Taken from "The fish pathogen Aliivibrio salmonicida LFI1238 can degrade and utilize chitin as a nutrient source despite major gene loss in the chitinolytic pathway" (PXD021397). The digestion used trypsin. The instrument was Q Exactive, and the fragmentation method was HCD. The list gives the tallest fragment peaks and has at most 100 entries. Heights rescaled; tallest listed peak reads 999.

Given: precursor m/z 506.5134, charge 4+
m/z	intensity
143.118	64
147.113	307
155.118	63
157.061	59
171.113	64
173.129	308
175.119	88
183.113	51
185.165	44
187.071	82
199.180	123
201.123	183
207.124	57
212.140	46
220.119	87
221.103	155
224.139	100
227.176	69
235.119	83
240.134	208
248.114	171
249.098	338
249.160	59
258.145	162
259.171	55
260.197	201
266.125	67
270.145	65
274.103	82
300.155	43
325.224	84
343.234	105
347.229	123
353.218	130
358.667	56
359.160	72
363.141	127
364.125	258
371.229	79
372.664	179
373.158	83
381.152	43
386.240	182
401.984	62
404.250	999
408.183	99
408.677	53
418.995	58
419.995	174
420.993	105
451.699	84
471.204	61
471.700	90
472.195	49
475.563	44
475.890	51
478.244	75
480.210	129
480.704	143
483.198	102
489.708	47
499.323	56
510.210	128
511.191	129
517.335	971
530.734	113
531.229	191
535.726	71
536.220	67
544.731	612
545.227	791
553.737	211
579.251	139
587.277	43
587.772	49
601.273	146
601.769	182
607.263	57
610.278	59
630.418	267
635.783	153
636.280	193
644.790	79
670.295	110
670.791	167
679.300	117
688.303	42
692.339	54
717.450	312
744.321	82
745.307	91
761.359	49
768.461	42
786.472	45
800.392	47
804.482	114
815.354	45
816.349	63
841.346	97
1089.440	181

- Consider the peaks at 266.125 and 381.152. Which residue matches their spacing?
  The distance between the peaks is 115.027, which fits the residue mass of aspartate (D), 115.027.

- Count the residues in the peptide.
  Number of residues: 19.

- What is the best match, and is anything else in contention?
  - QHDFPHASGELSSLIGSIK (0.99)

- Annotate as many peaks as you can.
  y4 = 404.250, y5 = 517.335, b10-NH3(2+) = 545.227, b10-H2O(2+) = 544.731, b2-NH3 = 249.098, y7 = 717.450, int(LS-CO) = 173.129, y1 = 147.113, y6 = 630.418, b3-NH3 = 364.125, b10(2+) = 553.737, int(IGS-H2O) = 240.134, y2 = 260.197, int(LS) = 201.123, y4-H2O = 386.240, b11-NH3(2+) = 601.769, b10-NH3 = 1089.440, b6-H2O(2+) = 372.664, b2-H2O = 248.114, int(IGS) = 258.145, b11-H2O(2+) = 601.273, b9-NH3(2+) = 480.704, int(PHASGE) = 579.251, b4-NH3 = 511.191, b9-H2O(2+) = 480.210, b4-H2O = 510.210, b3-H2O = 363.141, y3 = 347.229, int(LI-CO) = 199.180, y8 = 804.482, b7-H2O(2+) = 408.183, b6-NH3 = 745.307, b8-H2O(2+) = 451.699, b6-NH3(2+) = 373.158, int(PH) = 235.119, int(SGE) = 274.103, b6-H2O = 744.321, int(GE) = 187.071, b12-H2O(2+) = 644.790, int(SLIG) = 371.229, int(LI) = 227.176, b2 = 266.125, int(IG-CO) = 143.118, int(IG) = 171.113, b7-NH3 = 816.349, b11(2+) = 610.278, b5-H2O = 607.263, int(PH-CO) = 207.124, y5-H2O = 499.323, y5(2+) = 259.171, b7-NH3(2+) = 408.677, int(LS-H2O) = 183.113, b7-H2O = 815.354, y8-H2O = 786.472, int(GEL) = 300.155, b3 = 381.152, b13-H2O(2+) = 688.303

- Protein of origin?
  Fructose-1,6-bisphosphatase class 1 (fbp, B6EPV3), residues 15 to 33.

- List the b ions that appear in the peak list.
  b2, b3, b10 and b11.

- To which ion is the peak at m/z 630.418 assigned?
  The ion y6 gives the peak at m/z 630.418; it corresponds to the last 6 residues (LIGSIK), charge 1+.